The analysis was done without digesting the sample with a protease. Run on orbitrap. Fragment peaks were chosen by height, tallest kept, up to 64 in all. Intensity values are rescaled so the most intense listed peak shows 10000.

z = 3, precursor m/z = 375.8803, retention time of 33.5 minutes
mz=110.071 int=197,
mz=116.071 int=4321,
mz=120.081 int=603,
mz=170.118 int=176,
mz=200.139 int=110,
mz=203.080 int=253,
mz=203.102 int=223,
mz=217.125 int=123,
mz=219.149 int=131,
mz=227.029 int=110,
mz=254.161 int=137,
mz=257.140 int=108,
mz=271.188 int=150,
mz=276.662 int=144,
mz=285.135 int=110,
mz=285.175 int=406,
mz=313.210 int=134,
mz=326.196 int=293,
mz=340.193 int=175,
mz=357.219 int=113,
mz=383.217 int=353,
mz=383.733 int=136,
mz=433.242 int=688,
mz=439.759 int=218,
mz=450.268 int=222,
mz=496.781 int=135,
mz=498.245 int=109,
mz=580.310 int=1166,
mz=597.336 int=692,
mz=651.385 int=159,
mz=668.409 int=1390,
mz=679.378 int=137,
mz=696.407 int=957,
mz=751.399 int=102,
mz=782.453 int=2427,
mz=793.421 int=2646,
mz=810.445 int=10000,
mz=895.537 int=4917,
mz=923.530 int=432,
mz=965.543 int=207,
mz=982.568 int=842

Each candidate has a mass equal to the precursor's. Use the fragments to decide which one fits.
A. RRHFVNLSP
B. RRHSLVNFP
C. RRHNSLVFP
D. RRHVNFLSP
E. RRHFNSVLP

A: RRHFVNLSP.

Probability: 99%
Explained peaks: 810.445 = b6 | 895.537 = a7 | 116.071 = y1 | 793.421 = b6-NH3 | 782.453 = a6 | 668.409 = a5 | 580.310 = b4-NH3 | 696.407 = b5 | 597.336 = b4 | 433.242 = b3-NH3 | 120.081 = immonium F | 923.530 = b7 | 203.102 = y2 | 450.268 = b3 | 110.071 = immonium H | 340.193 = b5-NH3++ | 679.378 = b5-NH3 | 496.781 = b8-H2O++ | 313.210 = b2 | 217.125 = b3-NH3++ | 285.135 = int(HF) | 498.245 = int(HFVN) | 257.140 = int(HF-CO)